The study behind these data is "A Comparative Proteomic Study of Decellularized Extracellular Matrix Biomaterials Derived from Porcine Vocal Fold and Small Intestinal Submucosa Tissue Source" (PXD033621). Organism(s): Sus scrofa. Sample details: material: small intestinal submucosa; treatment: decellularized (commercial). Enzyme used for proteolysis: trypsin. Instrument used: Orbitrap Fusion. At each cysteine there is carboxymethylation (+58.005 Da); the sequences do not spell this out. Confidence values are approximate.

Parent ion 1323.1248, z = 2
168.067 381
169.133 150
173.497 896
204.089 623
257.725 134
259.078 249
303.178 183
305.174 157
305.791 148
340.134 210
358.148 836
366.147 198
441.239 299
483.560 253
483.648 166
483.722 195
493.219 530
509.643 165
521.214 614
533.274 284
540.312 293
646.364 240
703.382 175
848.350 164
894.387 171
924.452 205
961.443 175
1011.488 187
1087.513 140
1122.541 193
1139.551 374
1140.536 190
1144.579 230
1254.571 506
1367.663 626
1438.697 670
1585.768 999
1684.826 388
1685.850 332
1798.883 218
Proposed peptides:
  CPVYPTELVFALDQSYDITEQR - confident
PTMs: only the fixed ones
Theoretical neutral mass: 2644.2367 Da
Backbone bonds with an ion: 15 of 21
Residues whose order the peaks leave open: C1-P2, P5-E7, Y16-D17, T19-E20, Q21-R22
Fragment assignments: y2 303.178; y4 533.274; y5 646.364; y7 924.452; y8 1011.488; y9 1139.551; y10 1254.571; y11 1367.663; y12 1438.697; y13 1585.768; y14 1684.826; y19 2+ 1144.579; b2 259.078; b3 358.148; b4 521.214; b7 848.350; b8 961.443; b3-H2O 340.134; a4 493.219; int PTEL 441.239; int PTELV 540.312